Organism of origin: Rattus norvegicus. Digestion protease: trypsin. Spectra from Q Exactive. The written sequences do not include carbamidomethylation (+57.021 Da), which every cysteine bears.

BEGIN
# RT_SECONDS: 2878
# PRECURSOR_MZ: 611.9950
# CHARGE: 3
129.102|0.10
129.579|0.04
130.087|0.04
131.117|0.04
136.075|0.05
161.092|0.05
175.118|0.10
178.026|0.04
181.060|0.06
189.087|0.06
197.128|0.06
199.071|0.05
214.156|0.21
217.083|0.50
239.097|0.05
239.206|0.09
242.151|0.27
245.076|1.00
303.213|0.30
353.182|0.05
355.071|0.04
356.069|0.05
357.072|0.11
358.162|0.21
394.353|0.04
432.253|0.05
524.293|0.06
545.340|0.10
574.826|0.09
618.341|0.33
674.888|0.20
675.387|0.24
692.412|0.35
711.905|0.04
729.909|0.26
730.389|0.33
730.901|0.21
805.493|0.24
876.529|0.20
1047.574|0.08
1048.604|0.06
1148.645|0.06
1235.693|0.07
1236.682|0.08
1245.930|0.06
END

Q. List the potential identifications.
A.
#1 DEIQISTGNALFIEKR | 99%

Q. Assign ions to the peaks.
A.
161.092 int. ST-CO
175.118 y(1)
189.087 int. ST
214.156 int. IQ-CO
217.083 a(2)
242.151 int. IQ
245.076 b(2)
303.213 y(2)
358.162 b(3)
432.253 y(3)
524.293 y(9)^2
545.340 y(4)
574.826 y(10)^2
618.341 y(11)^2
674.888 y(12)^2
675.387 y(5)-NH3
692.412 y(5)
729.909 y(13)-H2O^2
730.389 y(13)-NH3^2
805.493 y(6)
876.529 y(7)
1047.574 y(9)
1148.645 y(10)
1235.693 y(11)

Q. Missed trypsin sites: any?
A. Cleavage did not occur after K15; the total is 1.

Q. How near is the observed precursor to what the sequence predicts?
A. By calculation the m/z is 611.9950, which means an error of 0.0 ppm.

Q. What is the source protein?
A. Serine protease inhibitor A3N (Serpina3n, P09006), residues 129 to 144; it is shared, with other genes numbering 2.

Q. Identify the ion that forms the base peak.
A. The peak at m/z 245.076 comes from b(2), that is, the first 2 residues (DE), charge 1+.